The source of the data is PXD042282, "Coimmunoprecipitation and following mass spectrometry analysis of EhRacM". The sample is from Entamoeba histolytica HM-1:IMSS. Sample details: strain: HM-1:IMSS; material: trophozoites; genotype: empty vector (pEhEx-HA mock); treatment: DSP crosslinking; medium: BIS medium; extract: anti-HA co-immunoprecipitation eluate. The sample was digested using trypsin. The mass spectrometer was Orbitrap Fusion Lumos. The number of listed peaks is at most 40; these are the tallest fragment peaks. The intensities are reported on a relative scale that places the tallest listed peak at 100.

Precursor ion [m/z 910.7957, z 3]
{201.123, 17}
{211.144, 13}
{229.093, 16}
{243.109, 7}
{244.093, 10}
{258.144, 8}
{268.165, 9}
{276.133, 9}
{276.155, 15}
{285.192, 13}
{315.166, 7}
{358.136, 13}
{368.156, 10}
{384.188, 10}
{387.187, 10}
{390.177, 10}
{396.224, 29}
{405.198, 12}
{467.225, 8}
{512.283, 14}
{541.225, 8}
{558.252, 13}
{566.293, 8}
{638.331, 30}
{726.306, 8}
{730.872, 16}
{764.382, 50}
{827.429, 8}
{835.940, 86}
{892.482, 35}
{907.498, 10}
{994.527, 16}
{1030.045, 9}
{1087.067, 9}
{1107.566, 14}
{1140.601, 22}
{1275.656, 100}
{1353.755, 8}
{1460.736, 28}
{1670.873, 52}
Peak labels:
y2 +EK: 276.16
y3 +E: 405.20
y6 +PYV: 764.38
y7 +K: 892.48
y9 +SQ: 1107.57
y11 +PA: 1275.66
y11^2+: 638.33
y13 +GQ: 1460.74
y13^2+: 730.87
y15 +PI: 1670.87
y15^2+: 835.94
y18^2+ +GFL: 994.53
y19^2+ +A: 1030.05
y20^2+ +N: 1087.07
b2 +SL: 201.12
b3 +N: 315.17
b5 +NE: 558.25
y2-H2O: 258.14
y3-H2O: 387.19
y15-NH3^2+: 827.43
b5-NH3: 541.23
b7-NH3: 726.31
internal LP: 211.14
internal NN: 229.09
internal NAG: 243.11
internal NE: 244.09
internal PIG: 268.17
internal AGF: 276.13
internal NNE: 358.14
internal QPAS: 384.19
internal NAGF: 390.18
internal PIGQ: 396.22
internal PASQK: 512.28
Peptide call: SLNNENAGFLPIGQPASQKPYVEEK - almost certain, 99%
Formula: C121H188N32O40
Calculated mass: 2729.3661 Da
Bond coverage: 13 of 24
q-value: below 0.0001
Organism: Entamoeba histolytica